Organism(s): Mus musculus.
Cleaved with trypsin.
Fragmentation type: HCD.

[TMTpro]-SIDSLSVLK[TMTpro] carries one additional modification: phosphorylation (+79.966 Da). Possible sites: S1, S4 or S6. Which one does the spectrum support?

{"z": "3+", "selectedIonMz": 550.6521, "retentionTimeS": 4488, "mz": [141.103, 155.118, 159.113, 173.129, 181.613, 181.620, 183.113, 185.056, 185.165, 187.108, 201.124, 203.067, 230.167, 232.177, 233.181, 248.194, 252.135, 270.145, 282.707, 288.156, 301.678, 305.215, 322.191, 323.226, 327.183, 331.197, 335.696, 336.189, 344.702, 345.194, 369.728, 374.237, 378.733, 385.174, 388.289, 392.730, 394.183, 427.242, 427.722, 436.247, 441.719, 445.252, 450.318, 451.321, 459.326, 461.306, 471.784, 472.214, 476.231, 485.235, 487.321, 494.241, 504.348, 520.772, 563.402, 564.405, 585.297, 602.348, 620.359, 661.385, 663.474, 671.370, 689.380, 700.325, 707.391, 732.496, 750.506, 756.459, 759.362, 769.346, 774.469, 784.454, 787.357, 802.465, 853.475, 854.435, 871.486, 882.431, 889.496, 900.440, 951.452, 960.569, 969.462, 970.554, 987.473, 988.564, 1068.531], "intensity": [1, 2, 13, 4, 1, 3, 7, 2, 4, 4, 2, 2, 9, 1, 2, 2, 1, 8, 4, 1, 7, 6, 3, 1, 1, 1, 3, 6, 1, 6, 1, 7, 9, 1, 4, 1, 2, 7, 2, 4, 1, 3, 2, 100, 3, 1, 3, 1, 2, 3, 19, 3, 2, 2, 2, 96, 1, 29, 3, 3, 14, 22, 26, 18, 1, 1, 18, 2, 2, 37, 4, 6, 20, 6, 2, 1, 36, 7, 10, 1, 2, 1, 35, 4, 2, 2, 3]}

ion(s): b(1) at 472.214, b(2) at 585.297 and b(3) at 700.325 | fits: S1 | does not fit: S4. Ion(s) b(3) at 700.325, y(4) at 750.506 and b(4) at 787.357: match for S1, no match for S6. The location is S1: [TMTpro]-S[Phospho]IDSLSVLK[TMTpro].

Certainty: 99%
Explained peaks: {"451.321": "y(1)", "564.405": "y(2)", "282.707": "y(2)^2", "663.474": "y(3)", "750.506": "y(4)", "472.214": "b(1)", "585.297": "b(2)", "700.325": "b(3)", "787.357": "b(4)", "900.440": "b(5)", "987.473": "b(6)", "732.496": "y(4)-H2O", "487.321": "b(2)-H3PO4", "602.348": "b(3)-H3PO4", "689.380": "b(4)-H3PO4", "769.346": "b(4)-H2O", "802.465": "b(5)-H3PO4", "882.431": "b(5)-H2O", "889.496": "b(6)-H3PO4", "969.462": "b(6)-H2O", "988.564": "b(7)-H3PO4", "1068.531": "b(7)-H2O", "759.362": "a(4)", "159.113": "int(SV-CO)", "173.129": "int(SL-CO)", "183.113": "int(SL-H2O)", "185.056": "int(DS-H2O)", "187.108": "int(SV)", "201.124": "int(SL)", "203.067": "int(DS)", "270.145": "int(SLS-H2O)", "288.156": "int(SLS)", "305.215": "cleaved tag"}